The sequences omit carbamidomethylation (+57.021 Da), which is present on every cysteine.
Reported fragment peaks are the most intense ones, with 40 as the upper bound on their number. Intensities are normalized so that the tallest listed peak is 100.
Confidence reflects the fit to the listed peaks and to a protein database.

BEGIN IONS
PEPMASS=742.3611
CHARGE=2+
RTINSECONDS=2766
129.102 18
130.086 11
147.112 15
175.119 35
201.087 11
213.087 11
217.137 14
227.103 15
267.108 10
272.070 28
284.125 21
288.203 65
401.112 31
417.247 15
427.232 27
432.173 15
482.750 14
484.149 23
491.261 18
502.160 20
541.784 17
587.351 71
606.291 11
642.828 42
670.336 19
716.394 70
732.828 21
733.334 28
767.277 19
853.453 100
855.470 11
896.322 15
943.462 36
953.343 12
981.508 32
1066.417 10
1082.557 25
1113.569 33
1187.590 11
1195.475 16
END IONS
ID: SGPEGLSIHDGTWK (probable, 90%)
Modifications: none
Precursor mass error: -1.8 ppm
Share of listed intensity explained: 16%
Bonds covered: 6 of 13
Organism: Homo sapiens
Precursor neutral mass: 1482.708 Da
Peptide ends: one end was not made by the enzyme
Matched peaks:
147.11,y1
491.26,y4
606.29,y5
943.46,y8
1113.57,y10
670.34,y12(2+)
129.10,y1-H2O
130.09,y1-NH3

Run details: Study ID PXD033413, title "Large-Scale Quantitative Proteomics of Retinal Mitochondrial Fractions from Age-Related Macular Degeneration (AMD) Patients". The sample was taken from Homo sapiens. Sample conditions: material: retinal pigment epithelium, organelle-enriched fraction; clinical group: no AMD (Minnesota Grading System stage 1). Peptides were produced with trypsin as the protease. What were the spectra measured on? Orbitrap Fusion Lumos.